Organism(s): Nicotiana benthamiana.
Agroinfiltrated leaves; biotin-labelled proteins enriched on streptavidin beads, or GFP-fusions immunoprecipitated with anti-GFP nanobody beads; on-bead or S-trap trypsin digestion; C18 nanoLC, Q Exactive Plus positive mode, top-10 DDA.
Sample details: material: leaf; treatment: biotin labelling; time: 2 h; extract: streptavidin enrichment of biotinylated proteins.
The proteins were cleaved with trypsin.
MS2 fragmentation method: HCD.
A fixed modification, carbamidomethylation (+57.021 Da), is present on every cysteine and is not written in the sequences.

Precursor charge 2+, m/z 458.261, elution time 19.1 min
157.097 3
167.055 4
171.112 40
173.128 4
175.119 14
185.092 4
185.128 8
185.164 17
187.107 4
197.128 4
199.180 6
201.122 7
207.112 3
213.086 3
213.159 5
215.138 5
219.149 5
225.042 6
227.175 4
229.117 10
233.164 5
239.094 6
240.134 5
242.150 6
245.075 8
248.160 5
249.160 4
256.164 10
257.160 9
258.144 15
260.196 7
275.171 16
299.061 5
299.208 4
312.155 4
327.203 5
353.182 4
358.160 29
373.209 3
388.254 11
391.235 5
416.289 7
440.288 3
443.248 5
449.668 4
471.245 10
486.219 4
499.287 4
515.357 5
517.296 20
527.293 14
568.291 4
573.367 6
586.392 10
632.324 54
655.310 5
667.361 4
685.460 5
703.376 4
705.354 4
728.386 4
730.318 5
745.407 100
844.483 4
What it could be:
- AVIDELQK | possible
- AVLDELQK | possible
Fragment annotation for the first candidate:
745.407	y6
632.324	y5
171.112	b2
358.160	int. IDE
517.296	y4
185.164	int. VI-CO
275.171	y2
258.144	y2-NH3
388.254	y3
229.117	int. ID
471.245	int. IDEL
257.160	y2-H2O
245.075	int. DE
201.122	int. ID-CO
242.150	int. LQ
213.159	int. VI
844.483	y7
486.219	int. DELQ
499.287	y4-H2O
728.386	y6-NH3
373.209	y6(2+)